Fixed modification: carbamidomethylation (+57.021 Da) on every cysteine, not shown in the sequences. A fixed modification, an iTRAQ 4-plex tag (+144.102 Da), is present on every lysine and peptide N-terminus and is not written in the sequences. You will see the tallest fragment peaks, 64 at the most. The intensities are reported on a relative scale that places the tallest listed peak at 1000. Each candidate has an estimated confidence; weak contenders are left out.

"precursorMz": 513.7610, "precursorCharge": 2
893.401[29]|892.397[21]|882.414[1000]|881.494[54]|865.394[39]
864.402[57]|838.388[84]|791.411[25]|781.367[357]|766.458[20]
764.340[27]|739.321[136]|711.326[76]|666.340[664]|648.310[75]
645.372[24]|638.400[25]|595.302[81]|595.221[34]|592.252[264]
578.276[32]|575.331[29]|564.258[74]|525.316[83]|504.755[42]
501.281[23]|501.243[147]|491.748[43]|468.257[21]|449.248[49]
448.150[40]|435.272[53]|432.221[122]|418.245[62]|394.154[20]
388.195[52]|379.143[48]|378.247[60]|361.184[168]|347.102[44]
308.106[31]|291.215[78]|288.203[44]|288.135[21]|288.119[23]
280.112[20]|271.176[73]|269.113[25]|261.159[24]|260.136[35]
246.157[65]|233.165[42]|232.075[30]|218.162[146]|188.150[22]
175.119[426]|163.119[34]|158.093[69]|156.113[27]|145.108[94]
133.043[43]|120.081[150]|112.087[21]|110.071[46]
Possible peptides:
  TDACFIR - 99%
Formula: C41[13C]3H71N12[15N]O13S; Precursor error: -1.1 ppm; Matched intensity: 60%; Organism: Mus musculus; Measured neutral mass: 1025.507 Da; Stretches of unproven order: none
Fragment matches: 666.340 -> y5 | 175.119 -> y1 | 781.367 -> y6 | 592.252 -> b4 | 361.184 -> b2 | 120.081 -> F immonium | 218.162 -> a1 | 739.321 -> b5 | 432.221 -> b3 | 145.108 -> intact tag | 595.302 -> y4 | 711.326 -> a5 | 564.258 -> a4 | 271.176 -> y2-NH3 | 158.093 -> y1-NH3 | 246.157 -> b1 | 418.245 -> y3-NH3 | 435.272 -> y3 | 379.143 -> internal-ACF | 288.203 -> y2 | 347.102 -> internal-DAC | 133.043 -> C(cam) immonium | 233.165 -> internal-FI-CO | 504.755 -> p-H2O^2 | 578.276 -> y4-NH3 | 308.106 -> internal-CF | 232.075 -> internal-AC | 764.340 -> y6-NH3 | 261.159 -> internal-FI | 112.087 -> R-NH3 immonium | 280.112 -> internal-CF-CO

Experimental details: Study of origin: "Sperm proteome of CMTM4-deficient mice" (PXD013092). The biological source of the sample is Mus musculus. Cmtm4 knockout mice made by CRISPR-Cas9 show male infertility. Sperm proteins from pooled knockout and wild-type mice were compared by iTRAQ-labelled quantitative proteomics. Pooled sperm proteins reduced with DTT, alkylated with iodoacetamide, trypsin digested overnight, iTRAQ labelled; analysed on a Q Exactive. Recorded for this sample: material: sperm; itraq mix: Cmtm4 knockout and wild type. The digesting enzyme was trypsin. Instrument | Q Exactive.